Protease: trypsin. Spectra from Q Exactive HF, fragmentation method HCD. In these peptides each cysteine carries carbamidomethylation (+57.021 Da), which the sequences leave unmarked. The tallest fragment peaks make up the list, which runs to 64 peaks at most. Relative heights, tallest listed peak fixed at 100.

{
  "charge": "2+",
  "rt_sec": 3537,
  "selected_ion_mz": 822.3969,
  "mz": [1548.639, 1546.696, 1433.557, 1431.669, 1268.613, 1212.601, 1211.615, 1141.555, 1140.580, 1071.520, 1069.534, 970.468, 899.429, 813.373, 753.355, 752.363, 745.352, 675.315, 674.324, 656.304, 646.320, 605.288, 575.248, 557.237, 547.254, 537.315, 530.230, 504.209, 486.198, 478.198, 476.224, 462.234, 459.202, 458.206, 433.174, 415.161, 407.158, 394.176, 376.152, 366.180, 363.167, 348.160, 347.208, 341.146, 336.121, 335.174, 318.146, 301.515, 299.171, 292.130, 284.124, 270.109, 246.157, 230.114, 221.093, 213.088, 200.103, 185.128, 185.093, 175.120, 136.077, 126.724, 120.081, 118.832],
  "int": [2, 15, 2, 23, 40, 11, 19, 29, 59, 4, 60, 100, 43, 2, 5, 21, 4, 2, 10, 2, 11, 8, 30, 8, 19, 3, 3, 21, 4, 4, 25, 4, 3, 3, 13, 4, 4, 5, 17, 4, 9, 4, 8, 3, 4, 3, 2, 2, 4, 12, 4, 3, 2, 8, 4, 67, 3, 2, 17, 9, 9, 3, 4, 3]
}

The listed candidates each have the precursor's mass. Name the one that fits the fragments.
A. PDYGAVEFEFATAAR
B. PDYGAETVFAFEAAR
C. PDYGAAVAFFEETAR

Selected: C, PDYGAAVAFFEETAR.

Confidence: very strong
Peak identities:
mz,ion
175.12,y1
246.16,y2
347.21,y3
605.29,y5
752.36,y6
899.43,y7
970.47,y8
1069.53,y9
1140.58,y10
1211.62,y11
1268.61,y12
1431.67,y13
1546.70,y14
213.09,b2
376.15,b3
433.17,b4
504.21,b5
575.25,b6
674.32,b7
745.35,b8
415.16,b4-H2O
486.20,b5-H2O
557.24,b6-H2O
656.30,b7-H2O
185.09,a2
348.16,a3
547.25,a6
646.32,a7
813.37,parent-H2O²⁺
200.10,int. GAA
221.09,int. YG
292.13,int. YGA
299.17,int. GAAV
336.12,int. DYG
363.17,int. YGAA
366.18,int. AFF
407.16,int. DYGA
120.08,imm. F
136.08,imm. Y